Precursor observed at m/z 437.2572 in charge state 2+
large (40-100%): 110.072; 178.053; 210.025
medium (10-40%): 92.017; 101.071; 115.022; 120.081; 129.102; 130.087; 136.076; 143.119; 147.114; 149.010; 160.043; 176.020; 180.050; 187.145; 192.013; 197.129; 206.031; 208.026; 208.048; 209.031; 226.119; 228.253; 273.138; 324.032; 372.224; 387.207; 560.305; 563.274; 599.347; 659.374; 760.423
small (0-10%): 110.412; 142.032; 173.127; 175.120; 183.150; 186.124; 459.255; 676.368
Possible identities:
#1 ITVTSPQK (99%)
Mass error: +3.6 ppm | Intensity explained: 30% | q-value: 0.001 | Residues the ladder does not order: none
Marked peaks: 101.071 [Q immonium] | 129.102 [y1-H2O] | 130.087 [y1-NH3] | 147.114 [y1] | 187.145 [a2] | 197.129 [b2-H2O] | 372.224 [y3] | 459.255 [y4] | 560.305 [y5] | 599.347 [b6] | 659.374 [y6] | 760.423 [y7]

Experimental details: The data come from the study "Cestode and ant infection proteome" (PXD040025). The sample was sourced from Temnothorax nylanderi. Proteins were cut into peptides with trypsin. Which instrument and fragmentation? Q Exactive HF and HCD.